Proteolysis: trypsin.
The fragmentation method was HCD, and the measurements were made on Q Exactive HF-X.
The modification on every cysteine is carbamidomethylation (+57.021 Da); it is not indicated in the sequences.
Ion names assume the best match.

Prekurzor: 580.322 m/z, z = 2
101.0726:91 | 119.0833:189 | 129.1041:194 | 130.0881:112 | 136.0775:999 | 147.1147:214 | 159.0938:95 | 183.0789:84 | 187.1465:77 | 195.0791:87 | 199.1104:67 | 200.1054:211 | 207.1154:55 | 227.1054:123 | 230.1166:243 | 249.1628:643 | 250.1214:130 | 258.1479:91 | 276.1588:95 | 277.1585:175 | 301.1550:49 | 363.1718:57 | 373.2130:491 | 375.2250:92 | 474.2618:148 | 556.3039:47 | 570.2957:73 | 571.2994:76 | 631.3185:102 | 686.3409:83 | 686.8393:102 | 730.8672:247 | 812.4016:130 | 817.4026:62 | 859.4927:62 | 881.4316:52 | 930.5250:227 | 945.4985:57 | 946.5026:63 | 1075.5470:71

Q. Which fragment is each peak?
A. 147.11 is y(1) +K; 276.16 is y(2) +E; 375.23 is y(3) +V; 859.49 is y(7); 930.53 is y(8) +A; 230.12 is b(2) +TQ; 301.16 is b(3) +A; 129.10 is y(1)-H2O; 130.09 is y(1)-NH3; 258.15 is y(2)-H2O; 101.07 is Q immonium

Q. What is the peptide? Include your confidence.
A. TQAEIEIVEK
ID confidence: very strong
Alternatives: none found